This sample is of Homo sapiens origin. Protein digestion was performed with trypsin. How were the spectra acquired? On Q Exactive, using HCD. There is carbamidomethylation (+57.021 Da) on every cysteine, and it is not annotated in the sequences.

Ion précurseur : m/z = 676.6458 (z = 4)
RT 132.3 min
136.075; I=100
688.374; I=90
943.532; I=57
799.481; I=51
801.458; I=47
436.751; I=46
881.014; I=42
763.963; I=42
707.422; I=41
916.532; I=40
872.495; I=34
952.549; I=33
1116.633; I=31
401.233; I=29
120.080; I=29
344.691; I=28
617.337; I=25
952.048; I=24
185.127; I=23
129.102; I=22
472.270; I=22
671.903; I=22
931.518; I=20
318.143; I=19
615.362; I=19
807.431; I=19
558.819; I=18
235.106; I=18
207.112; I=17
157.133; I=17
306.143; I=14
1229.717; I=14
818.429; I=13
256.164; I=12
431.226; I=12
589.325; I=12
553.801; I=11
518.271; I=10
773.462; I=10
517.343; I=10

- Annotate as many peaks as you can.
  [(517.343, "y4"), (818.429, "y7 +EGD"), (931.518, "y8 +L"), (1116.633, "y10 +GK"), (558.819, "y10(2+)"), (1229.717, "y11 +L"), (615.362, "y11(2+)"), (671.903, "y12(2+) +L"), (707.422, "y13(2+) +A"), (763.963, "y14(2+) +L"), (799.481, "y15(2+) +A"), (881.014, "y16(2+) +Y"), (916.532, "y17(2+) +A"), (952.048, "y18(2+) +A"), (518.271, "b4"), (617.337, "b5 +V"), (688.374, "b6 +A"), (344.691, "b6(2+)"), (801.458, "b7 +I"), (401.233, "b7(2+)"), (872.495, "b8 +A"), (436.751, "b8(2+)"), (943.532, "b9 +A"), (472.270, "b9(2+)"), (553.801, "b10(2+) +Y"), (589.325, "b11(2+) +A"), (129.102, "y1-H2O"), (773.462, "a7"), (157.133, "int AI-CO"), (185.127, "int AI"), (207.112, "int AY-CO"), (235.106, "int AY"), (256.164, "int AIA"), (306.143, "int AAY"), (136.075, "imm(Y)"), (952.549, "y18(2+) 13C")]

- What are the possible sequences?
  #1 RPYTVAIAAYALALLGKLEGDRLTK (0.99)

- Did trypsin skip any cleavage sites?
  2 missed, following K17 and R22.

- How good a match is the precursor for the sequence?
  By calculation the m/z is 676.6444, which means an error of +2.1 ppm.

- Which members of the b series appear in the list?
  b4, b5, b6, b7, b8, b9, b10 and b11.

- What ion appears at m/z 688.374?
  The ion b6 gives the peak at m/z 688.374; it corresponds to the first 6 residues (RPYTVA), charge 1+.